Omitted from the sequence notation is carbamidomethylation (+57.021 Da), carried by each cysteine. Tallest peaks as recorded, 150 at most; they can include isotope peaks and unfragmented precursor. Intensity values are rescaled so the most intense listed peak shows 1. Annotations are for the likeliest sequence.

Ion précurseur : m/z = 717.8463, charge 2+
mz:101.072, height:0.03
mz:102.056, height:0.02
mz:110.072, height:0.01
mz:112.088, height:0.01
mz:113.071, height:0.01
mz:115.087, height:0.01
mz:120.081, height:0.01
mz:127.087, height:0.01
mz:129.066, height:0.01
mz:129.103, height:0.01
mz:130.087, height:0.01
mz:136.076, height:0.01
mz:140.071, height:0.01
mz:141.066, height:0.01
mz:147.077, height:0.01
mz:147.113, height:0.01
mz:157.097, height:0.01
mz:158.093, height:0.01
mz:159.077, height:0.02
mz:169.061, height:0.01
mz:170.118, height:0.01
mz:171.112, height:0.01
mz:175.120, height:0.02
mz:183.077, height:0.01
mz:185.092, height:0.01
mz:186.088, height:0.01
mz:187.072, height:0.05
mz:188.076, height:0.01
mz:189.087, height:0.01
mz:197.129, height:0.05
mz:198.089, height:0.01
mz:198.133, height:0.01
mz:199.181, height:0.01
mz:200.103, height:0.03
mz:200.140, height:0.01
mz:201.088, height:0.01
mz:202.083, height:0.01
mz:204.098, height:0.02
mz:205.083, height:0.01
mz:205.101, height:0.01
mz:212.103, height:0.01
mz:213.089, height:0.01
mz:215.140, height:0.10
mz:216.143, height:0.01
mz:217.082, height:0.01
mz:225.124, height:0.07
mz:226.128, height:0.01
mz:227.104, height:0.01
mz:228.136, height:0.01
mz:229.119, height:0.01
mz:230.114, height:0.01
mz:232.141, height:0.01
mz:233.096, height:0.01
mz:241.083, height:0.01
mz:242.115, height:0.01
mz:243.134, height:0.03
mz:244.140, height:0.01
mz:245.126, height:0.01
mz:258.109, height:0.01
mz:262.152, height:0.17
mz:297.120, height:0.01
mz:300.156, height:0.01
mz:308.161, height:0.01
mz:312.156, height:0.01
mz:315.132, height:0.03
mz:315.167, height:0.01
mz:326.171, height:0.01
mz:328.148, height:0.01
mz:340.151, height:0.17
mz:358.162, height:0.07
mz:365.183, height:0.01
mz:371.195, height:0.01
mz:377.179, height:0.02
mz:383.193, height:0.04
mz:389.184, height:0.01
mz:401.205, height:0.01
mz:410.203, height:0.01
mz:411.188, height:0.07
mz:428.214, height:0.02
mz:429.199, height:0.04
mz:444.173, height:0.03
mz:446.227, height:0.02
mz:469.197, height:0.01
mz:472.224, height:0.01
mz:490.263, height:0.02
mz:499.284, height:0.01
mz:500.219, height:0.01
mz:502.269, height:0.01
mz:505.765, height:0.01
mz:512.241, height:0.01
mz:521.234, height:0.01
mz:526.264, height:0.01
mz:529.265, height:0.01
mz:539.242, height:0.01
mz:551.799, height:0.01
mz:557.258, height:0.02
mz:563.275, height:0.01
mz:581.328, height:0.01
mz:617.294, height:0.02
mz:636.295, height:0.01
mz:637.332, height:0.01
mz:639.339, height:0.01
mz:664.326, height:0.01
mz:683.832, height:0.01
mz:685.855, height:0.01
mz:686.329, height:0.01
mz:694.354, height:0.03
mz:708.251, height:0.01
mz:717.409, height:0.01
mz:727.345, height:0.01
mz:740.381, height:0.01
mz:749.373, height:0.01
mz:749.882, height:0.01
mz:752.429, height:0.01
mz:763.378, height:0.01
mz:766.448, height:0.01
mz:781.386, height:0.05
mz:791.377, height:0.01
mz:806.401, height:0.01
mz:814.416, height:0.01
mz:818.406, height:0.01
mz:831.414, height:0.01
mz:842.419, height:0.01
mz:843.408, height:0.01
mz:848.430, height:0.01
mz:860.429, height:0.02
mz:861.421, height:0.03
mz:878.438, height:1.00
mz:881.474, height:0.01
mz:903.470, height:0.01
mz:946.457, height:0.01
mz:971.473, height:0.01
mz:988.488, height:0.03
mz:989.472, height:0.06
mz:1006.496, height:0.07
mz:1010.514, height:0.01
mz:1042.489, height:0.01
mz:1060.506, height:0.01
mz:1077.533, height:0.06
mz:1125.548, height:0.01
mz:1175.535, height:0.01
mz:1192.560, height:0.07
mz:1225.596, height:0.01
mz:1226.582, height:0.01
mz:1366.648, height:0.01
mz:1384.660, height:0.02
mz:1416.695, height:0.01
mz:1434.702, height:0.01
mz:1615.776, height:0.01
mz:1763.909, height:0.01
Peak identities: imm. Q at 101.072, a1 at 102.056, imm. R-NH3 at 112.088, imm. F at 120.081, int. PS-CO at 157.097, y1-NH3 at 158.093, int. DA-CO at 159.077, y1 at 175.120, int. PS at 185.092, int. DA at 187.072, int. DA 13C at 188.076, int. AQ at 200.103, a2 at 215.140, a2 13C at 216.143, b2-H2O at 225.124, b2-H2O 13C at 226.128, int. LD at 229.119, int. PSG at 242.115, b2 at 243.134, y2-H2O at 244.140, y2-NH3 at 245.126, y2 at 262.152, int. LDA at 300.156, int. DAQ at 315.132, b3-H2O at 340.151, b3 at 358.162, y3 at 377.179, int. PSGF at 389.184, a4 at 401.205, b4-H2O at 411.188, int. LDAQ at 428.214, b4 at 429.199, y4 at 490.263, int. PSGFL at 502.269, a5 at 529.265, b5-H2O at 539.242, b5 at 557.258, int. PSGFLD at 617.294, b6-H2O at 636.295, y5 at 637.332, y6 at 694.354, y7-H2O at 763.378, y7 at 781.386, y8-H2O at 860.429, y8 at 878.438, y9-H2O at 988.488, y9-NH3 at 989.472, y9 at 1006.496, y10-NH3 at 1060.506, y10 at 1077.533, y11-NH3 at 1175.535, y11 at 1192.560
Leading candidate: ELDAQPSGFLDSR
Posterior probability: 99%
Modified residues: none
Formula: C61H95N17O23
Calculated mass: 1433.6787 Da
Error: -0.4 ppm
Bond coverage: 11 of 12
Precursor neutral mass: 1433.678 Da
Order not shown by the fragments: E1-L2

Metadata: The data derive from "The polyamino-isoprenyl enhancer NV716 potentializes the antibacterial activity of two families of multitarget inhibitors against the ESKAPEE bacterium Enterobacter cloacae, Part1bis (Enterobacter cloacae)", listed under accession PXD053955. organism=Enterobacter cloacae. Sample conditions: strain: ATCC 23355; material: cell lysate; extract: streptavidin enrichment of click-labelled proteins. Digest: trypsin. Recorded on Q Exactive Plus. Fragment m/z values are singly charged equivalents where a charge could be assigned, and as recorded otherwise.